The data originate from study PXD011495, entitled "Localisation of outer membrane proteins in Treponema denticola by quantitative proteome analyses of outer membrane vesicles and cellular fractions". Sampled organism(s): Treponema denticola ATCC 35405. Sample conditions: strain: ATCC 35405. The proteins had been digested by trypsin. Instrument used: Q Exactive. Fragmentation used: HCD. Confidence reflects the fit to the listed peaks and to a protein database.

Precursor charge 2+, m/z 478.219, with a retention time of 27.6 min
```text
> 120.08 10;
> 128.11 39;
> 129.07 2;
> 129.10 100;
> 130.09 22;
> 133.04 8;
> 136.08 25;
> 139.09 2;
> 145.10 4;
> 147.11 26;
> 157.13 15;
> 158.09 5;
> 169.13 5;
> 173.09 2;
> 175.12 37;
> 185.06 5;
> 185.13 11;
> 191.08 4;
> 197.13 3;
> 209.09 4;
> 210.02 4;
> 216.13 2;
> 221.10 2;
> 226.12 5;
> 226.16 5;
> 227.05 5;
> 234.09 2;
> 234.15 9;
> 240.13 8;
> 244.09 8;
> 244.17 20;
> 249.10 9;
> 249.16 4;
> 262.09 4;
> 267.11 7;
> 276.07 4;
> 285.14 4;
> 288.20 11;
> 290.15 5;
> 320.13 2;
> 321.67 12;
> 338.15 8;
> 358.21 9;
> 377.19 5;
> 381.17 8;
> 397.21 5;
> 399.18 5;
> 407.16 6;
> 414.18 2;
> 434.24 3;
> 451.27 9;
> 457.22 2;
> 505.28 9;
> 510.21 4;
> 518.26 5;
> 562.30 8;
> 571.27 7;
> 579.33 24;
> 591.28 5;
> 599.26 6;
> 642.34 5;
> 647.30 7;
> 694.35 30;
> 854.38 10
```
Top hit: TC[Carbamidomethyl]DQYIR
ID confidence: 0.99
Modifications: carbamidomethylation on C2 | Calculated mass: 954.4229 Da | Explained intensity: 28% | Cleavages seen: 6 of 6 | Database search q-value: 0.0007 | Organism: Treponema denticola | Observed mass: 954.423 Da
Marked peaks:
  133.04 immonium C(cam)
  136.08 immonium Y
  158.09 y1-NH3
  175.12 y1
  234.09 a2
  262.09 b2
  288.20 y2
  407.16 internal DQY
  434.24 y3-NH3
  451.27 y3
  562.30 y4-NH3
  579.33 y4
  694.35 y5
  854.38 y6